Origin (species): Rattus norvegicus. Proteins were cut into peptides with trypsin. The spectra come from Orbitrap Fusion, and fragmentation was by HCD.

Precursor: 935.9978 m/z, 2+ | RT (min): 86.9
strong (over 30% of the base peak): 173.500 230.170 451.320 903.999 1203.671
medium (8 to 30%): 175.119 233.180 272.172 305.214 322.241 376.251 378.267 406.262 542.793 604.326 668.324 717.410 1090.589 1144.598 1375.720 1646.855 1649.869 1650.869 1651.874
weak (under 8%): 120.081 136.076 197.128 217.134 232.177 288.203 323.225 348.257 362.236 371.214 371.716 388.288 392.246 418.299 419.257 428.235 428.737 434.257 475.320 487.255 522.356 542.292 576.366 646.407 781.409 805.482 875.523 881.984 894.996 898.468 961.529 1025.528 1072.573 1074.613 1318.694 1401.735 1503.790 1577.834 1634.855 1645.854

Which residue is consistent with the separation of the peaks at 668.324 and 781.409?
The gap is 113.085, which matches leucine or isoleucine (L/I), residue mass 113.084.

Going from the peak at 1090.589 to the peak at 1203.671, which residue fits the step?
The observed gap, 113.082, agrees with the residue mass of leucine or isoleucine (L/I), 113.084.

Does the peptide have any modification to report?
Yes. Modification list: a TMTpro tag on the N-terminus and oxidation on M2.

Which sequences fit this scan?
(+304.21)-TM(+15.99)DLPFLETNTLR 0.99

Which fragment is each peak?
imm(F) (120.081), y1 (175.119), y2 (288.203), tag ion (305.214), a1 (378.267), b1 (406.262), PFLE internal (487.255), b3-CH4SO (604.326), b3 (668.324), b4-CH4SO (717.410), b4 (781.409), parent-CH4SO 2+ (903.999), b6-CH4SO (961.529), b6 (1025.528), y9-H2O (1072.573), b7-CH4SO (1074.613), y9 (1090.589), y10 (1203.671), y11 (1318.694), y12-CH4SO (1401.735)

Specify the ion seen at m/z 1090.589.
The ion observed at m/z 1090.589 is y9. It represents the last 9 residues (PFLETNTLR), charge 1+.

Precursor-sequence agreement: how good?
Error in ppm: -1.1 (calculated m/z 935.9988).